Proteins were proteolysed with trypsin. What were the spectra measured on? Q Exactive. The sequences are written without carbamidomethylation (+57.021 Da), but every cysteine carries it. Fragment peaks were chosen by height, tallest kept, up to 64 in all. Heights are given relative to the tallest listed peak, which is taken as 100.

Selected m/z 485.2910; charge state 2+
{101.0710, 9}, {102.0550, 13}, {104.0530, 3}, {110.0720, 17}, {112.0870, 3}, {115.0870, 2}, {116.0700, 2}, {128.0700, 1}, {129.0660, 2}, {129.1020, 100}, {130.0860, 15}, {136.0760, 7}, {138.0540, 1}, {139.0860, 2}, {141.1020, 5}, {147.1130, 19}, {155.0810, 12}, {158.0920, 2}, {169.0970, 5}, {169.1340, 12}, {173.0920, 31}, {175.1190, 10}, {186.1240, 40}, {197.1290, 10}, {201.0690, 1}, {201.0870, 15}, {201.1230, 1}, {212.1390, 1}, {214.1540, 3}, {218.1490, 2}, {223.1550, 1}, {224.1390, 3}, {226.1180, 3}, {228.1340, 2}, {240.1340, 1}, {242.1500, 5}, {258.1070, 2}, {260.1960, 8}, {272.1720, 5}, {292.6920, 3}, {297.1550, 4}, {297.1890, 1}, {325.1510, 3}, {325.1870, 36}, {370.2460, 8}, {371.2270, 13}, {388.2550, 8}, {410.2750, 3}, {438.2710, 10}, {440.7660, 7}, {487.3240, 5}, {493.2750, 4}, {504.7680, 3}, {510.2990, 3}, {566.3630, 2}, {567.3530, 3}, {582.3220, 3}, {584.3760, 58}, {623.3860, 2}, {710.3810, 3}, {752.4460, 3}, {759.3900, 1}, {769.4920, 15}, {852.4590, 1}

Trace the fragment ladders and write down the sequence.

For the precursor at m/z 485.2910 in charge state 2+, the neutral mass is 968.567 Da.

Series: y; read from: C-terminus; start: water plus a proton (19.018):
y1 147.1130: +128.0952 = K
y2 260.1960: +113.0830 = L/I
y3 388.2550: +128.0590 = Q
y4 487.3240: +99.0690 = V
y5 584.3760: +97.0520 = P
y7 769.4920: +185.1160 = perhaps G + K (order unknown)
The gap from the last y ion to the whole peptide (MH+) is 200.08, which corresponds to perhaps A + E (order unknown)

b ions, from the N-terminus, starting at a proton (1.007):
b2 201.0870: +200.0797 = perhaps A + E (order unknown)
b3 258.1070: +57.0200 = G
b ion 582.3220: +324.2150 = unidentified residues
b ion 710.3810: +128.0590 = Q
Gap from the last b ion to MH+ - H2O: 241.18 = perhaps K + L/I (order unknown)

b 258.1070 plus y 584.3760 differs from the neutral mass plus two protons by 128.10 = K

These singly charged ions give only part of the sequence: [200.0797 Da]GKPVQLK. Mass does not tell L from I, so L stands for either.

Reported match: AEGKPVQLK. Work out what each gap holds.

- AE: calculated 200.080, observed 200.0797
The peptide's calculated mass is 968.565 Da.

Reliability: confident
Peaks accounted for:
101.0710: Imm-Q
102.0550: Imm-E
129.1020: y1-H2O
130.0860: y1-NH3
147.1130: y1
173.0920: a2
201.0870: b2
258.1070: b3
260.1960: y2
292.6920: y5^2
325.1870: internal-PVQ
370.2460: y3-H2O
371.2270: y3-NH3
388.2550: y3
438.2710: internal-PVQL
440.7660: y8-H2O^2
487.3240: y4
567.3530: y5-NH3
582.3220: b6
584.3760: y5
710.3810: b7
769.4920: y7